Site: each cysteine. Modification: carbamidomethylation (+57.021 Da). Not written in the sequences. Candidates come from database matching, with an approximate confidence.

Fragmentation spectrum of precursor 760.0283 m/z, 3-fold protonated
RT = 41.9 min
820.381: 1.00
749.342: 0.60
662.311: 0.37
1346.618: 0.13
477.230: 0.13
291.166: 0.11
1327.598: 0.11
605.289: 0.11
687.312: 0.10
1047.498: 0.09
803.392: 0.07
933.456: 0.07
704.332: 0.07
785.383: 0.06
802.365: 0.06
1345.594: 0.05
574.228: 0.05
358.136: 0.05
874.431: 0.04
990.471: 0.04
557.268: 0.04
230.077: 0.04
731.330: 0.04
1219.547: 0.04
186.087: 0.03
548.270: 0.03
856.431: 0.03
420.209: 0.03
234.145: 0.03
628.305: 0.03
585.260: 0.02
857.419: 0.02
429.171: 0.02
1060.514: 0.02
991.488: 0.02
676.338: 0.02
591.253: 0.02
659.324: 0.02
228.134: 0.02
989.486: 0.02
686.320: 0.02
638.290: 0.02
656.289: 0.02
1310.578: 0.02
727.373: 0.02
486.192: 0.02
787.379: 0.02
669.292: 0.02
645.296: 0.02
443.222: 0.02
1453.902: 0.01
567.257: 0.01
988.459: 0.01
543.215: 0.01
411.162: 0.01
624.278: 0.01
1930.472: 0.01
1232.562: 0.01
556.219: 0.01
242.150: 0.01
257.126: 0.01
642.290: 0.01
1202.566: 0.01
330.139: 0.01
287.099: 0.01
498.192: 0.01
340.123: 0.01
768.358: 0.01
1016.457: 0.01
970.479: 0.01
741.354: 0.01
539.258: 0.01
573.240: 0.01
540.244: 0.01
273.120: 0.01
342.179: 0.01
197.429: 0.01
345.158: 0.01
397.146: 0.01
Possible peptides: {"FGGTGGNIVAGGAGDGGIASGGAGEGSK": "confident"}
Calculated mass: 2277.0622 Da
Precursor mass error: +0.4 ppm
Cleavages seen: 17 of 27
Source protein: IVY1 protein (SMACR_05470, A0A8S8ZIE2)
Position in protein: 325-352
Neutral mass: 2277.063 Da
Residues the ladder does not order: F1-N7, G11-A13, G14-D15, S27-K28
Marked peaks:
y10	820.381
y9	749.342
y8	662.311
y5	477.230
y3	291.166
b17-H2O	1327.598
y7	605.289
b8-NH3	687.312
y13	1047.498
b9	803.392
y11	933.456
b8	704.332
b9-H2O	785.383
y10-H2O	802.365
b17	1345.594
b7-NH3	574.228
b10	874.431
y12	990.471
internal GDG	230.077
y9-H2O	731.330
y15	1219.547
internal AGG	186.087
y6	548.270
b10-H2O	856.431
y4	420.209
y2	234.145
b10-NH3	857.419
a8	676.338
b7	591.253
internal NI	228.134
b8-H2O	686.320
y8-NH3	645.296
internal GIA	242.150
internal AGGA	257.126
internal TGGN	330.139
internal GDGG	287.099
b12-H2O	970.479
b7-H2O	573.240
internal GGTG	273.120
internal GGNI	342.179
b4-H2O	345.158

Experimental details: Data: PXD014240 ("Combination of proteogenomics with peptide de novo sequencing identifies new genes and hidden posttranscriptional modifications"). Organism: Sordaria macrospora. Experimental condition: strain: R19027 (wild type); genotype: wild type; genome: PRJNA391581; material: mycelium; time: 7 days; medium: BMM liquid medium; method: trypsin digestion, pH 8. Peptides were produced with trypsin as the protease.